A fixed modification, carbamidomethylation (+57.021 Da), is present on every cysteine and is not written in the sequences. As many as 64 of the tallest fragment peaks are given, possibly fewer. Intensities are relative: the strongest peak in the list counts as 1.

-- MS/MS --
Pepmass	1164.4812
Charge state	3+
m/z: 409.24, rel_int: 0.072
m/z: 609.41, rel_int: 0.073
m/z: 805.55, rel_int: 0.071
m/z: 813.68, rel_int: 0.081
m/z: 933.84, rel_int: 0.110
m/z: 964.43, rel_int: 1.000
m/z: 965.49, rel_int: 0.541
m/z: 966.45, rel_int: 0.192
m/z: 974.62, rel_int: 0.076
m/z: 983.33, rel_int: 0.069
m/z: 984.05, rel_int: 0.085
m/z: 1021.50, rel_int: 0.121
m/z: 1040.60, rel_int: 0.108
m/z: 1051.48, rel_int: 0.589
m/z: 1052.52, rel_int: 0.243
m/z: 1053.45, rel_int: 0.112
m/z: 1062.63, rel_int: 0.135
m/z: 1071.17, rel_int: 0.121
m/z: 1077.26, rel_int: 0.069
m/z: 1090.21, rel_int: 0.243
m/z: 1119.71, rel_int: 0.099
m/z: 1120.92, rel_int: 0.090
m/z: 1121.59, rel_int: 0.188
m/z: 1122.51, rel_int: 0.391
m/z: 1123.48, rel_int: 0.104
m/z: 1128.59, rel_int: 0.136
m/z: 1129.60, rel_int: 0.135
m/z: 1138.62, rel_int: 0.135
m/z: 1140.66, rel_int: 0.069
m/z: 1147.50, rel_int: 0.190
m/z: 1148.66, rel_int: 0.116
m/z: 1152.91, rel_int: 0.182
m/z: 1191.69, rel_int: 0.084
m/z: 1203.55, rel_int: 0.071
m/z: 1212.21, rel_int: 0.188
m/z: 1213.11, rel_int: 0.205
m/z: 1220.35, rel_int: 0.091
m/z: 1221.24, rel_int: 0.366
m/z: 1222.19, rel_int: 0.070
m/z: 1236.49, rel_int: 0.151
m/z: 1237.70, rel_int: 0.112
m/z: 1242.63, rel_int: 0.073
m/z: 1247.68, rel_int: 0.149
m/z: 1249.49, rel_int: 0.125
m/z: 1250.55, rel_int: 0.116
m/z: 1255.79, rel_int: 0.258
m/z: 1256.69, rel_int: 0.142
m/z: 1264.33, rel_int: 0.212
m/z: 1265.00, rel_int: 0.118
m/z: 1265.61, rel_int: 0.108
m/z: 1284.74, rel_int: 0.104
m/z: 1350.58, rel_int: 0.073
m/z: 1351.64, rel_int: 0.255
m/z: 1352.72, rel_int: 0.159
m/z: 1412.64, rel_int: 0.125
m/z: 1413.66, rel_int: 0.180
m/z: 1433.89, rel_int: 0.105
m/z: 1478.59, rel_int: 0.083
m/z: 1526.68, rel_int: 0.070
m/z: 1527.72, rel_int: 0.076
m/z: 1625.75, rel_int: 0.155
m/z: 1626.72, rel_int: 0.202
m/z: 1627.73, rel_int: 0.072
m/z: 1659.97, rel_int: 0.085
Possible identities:
#1 SEGDFDHWFGAYNVGEDDVN[Deamidated]NASPEEAEAYR, probability 70%
#2 SEGDFDHWFGAYNVGEDDVNN[Deamidated]ASPEEAEAYR, probability 15%
#3 SEGDFDHWFGAYN[Deamidated]VGEDDVNNASPEEAEAYR, probability 5%
The peaks do not settle the modification site.
What each peak is (best match): 964.43 is y8+ | 1051.48 is y9+ | 965.49 is y8+ isotope | 1122.51 is y10+ | 1221.24 is b22++ | 1255.79 is b23-H2O++ | 1351.64 is y12+ | 1052.52 is y9+ isotope | 1264.33 is b23++ | 1212.21 is b22-H2O++ | 1121.59 is b9+ | 1625.75 is b14+ | 1236.49 is y11+ | 1128.59 is b20++ | 1412.64 is b12+ | 1249.49 is b11+ | 1021.50 is b18++ | 1071.17 is b19++ | 1250.55 is b11+ isotope | 933.84 is y17++ | 1040.60 is y19++ | 1123.48 is y10+ isotope | 1119.71 is b20-H2O++ | 1478.59 is y26++ | 813.68 is b14++ | 1527.72 is b13+ isotope | 609.41 is y5+ | 409.24 is y3+ | 1526.68 is b13+ | 983.33 is y18++

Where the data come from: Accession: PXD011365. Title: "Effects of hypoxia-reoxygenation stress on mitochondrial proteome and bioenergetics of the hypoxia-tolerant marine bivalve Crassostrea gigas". The specimen is from Magallana gigas. Recorded for this sample: material: gill mitochondria; extract: phosphoprotein-enriched mitochondrial proteins. Enzymatic digestion was performed using trypsin. Fragments were measured at unit resolution, so match them within 0.5 m/z.